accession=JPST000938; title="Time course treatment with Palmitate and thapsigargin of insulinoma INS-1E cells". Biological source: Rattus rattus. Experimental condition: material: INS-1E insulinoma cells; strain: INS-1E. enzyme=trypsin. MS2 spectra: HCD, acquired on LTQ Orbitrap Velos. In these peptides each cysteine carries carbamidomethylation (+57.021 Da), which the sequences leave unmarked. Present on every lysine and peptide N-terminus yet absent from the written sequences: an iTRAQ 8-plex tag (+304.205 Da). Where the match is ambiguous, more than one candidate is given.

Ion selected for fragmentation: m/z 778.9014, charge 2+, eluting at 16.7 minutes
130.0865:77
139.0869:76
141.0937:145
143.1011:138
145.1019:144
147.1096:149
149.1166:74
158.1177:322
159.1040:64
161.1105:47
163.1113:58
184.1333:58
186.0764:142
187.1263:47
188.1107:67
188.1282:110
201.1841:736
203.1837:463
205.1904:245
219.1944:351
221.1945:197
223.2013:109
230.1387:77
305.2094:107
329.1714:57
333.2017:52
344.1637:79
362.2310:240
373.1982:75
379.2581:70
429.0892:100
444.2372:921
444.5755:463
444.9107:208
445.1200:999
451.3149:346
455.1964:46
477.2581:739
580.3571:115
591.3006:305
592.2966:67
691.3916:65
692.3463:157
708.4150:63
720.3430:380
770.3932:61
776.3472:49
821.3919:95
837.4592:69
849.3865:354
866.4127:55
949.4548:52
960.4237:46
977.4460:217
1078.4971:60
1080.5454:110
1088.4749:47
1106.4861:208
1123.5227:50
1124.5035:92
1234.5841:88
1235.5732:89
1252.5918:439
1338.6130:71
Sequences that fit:
  GDNEEQEK (confidence 99%)
Mods: only the fixed ones
Calculated mass: 1555.7939 Da
Precursor error: -3.7 ppm
Matched intensity: 33%
Backbone bonds with an ion: 7 of 7
From protein: Nuclear cap-binding protein subunit 2 (Ncbp2, B1WC40)
Precursor neutral mass: 1555.788 Da
Residues the ladder does not order: none
Peaks accounted for:
y1+: 451.3149
y2+: 580.3571
y3+: 708.4150
y4+: 837.4592
y6+: 1080.5454
b1+: 362.2310
b2+: 477.2581
b3+: 591.3006
b4+: 720.3430
b5+: 849.3865
b6+: 977.4460
b7+: 1106.4861
y3-NH3+: 691.3916
b6-NH3+: 960.4237
b7-H2O+: 1088.4749
a4+: 692.3463
a5+: 821.3919
a6+: 949.4548
a7+: 1078.4971
p-NH3++: 770.3932
intact tag: 305.2094
b3+ M+1: 592.2966